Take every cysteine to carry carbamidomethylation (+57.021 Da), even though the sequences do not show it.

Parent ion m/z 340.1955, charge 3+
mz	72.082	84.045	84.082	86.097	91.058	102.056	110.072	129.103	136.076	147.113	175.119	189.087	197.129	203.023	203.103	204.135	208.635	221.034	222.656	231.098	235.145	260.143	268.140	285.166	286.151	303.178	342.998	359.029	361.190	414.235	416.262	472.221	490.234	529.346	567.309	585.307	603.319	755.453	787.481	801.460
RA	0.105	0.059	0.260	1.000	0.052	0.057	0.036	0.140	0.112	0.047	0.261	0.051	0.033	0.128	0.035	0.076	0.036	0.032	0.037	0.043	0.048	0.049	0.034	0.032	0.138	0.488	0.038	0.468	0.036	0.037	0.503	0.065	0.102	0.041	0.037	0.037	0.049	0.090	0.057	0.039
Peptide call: KMTEIIQR
Confidence: near certain
Modifications: none
Chemical formula: C43H79N13O13S
Calculated mass: 1017.5641 Da
Error: +0.6 ppm
Share of listed intensity explained: 66%
Backbone bonds with an ion: 6 of 7
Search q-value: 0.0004
Source protein: Small ribosomal subunit protein eS1 (RPS1, A0A8S8ZXF1)
Precursor neutral mass: 1017.565 Da
Order not fixed by the main ion series: K1-M2
Matched peaks: 86.097 imm L/I, 416.262 y_3, 303.178 y_2, 175.119 y_1, 84.082 imm K-NH3, 286.151 y_2-NH3, 490.234 b_4, 472.221 b_4-H2O, 84.045 imm E-H2O, 102.056 imm E, 260.143 b_2, 603.319 b_5, 231.098 int. TE, 529.346 y_4, 585.307 b_5-H2O, 208.635 y_3 2+, 361.190 b_3, 203.103 int. TE-CO, 285.166 y_2-H2O

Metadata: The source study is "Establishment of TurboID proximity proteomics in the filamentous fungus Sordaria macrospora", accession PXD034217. Species: Sordaria macrospora. Sample details: material: mycelium; medium: Sordaria Westergaard's medium with 50 nM biotin and 40 mg/L arginine; time: 4 days growth; treatment: biotin boost 10 µM, 30 min; extract: biotin affinity purification (Strep-Tactin). Proteins were cut into peptides with trypsin. Acquisition was done on Q Exactive HF. Peaks come from MaxQuant's processed lists, in which most multiply charged fragments are given as 1+.